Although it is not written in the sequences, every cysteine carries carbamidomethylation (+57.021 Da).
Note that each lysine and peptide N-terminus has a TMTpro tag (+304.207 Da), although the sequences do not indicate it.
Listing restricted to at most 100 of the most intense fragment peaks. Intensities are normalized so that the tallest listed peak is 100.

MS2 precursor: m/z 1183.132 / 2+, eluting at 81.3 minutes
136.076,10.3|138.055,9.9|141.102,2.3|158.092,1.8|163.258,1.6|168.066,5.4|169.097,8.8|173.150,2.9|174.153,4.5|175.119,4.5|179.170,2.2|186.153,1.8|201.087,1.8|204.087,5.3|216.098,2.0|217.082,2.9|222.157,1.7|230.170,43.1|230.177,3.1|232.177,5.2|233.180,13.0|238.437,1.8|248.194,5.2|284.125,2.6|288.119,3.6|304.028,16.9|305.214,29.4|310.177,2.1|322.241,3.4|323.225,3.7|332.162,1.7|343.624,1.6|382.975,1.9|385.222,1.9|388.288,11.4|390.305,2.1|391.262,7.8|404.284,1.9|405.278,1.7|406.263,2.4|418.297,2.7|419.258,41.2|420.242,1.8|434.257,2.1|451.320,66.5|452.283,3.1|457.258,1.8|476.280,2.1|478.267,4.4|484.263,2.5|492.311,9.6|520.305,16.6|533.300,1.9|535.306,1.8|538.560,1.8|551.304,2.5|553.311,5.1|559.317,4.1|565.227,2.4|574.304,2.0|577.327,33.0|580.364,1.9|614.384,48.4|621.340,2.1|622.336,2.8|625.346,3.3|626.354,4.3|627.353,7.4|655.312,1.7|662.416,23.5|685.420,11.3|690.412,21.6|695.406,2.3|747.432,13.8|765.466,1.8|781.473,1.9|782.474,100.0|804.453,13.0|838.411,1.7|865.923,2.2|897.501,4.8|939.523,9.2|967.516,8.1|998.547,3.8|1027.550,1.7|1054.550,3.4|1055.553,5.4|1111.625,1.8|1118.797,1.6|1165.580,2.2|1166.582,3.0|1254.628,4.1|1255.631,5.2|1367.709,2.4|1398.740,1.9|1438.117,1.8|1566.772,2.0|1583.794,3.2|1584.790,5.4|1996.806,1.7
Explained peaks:
- 136.076: immonium Y
- 141.102: internal PA-CO
- 169.097: internal PA
- 201.087: internal EA
- 217.082: internal SE
- 284.125: internal DPA
- 288.119: internal SEA
- 305.214: intact tag
- 332.162: internal PAY
- 391.262: a1
- 419.258: b1
- 451.320: y1
- 492.311: a2
- 520.305: b2
- 559.317: b3-H2O
- 577.327: b3
- 614.384: y2
- 662.416: a4
- 685.420: y3
- 690.412: b4
- 747.432: b5
- 782.474: y4
- 804.453: b6
- 897.501: y5
- 939.523: a7
- 967.516: b7
- 998.547: y6
- 1054.550: b8
- 1111.625: y7
- 1165.580: b9-H2O
- 1166.582: b9-H2O+i
- 1254.628: b10
- 1255.631: b10+i
- 1367.709: b11
- 1398.740: y10
- 1566.772: b13-NH3
- 1583.794: b13
- 1584.790: b13+i
Peptide: NTGLGGYSEALTDPAYK (0.99)
Modifications: only the fixed ones | Calculated mass: 2364.2458 Da | Intensity explained: 68% | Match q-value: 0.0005 | Protein match: Carbamoyl-phosphate synthase [ammonia], mitochondrial (Cps1, P07756) | Position in protein: 74-90 | Precursor neutral mass: 2364.249 Da | Peptide ends: one end was not made by the enzyme

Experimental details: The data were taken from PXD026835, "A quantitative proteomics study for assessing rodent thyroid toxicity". The sample material stems from Rattus norvegicus. Conditions of this sample: strain: Wistar (RjHan:WI), male; material: liver; fraction: 2. Proteins were subjected to digestion with trypsin. Which instrument and fragmentation? Q Exactive HF and HCD.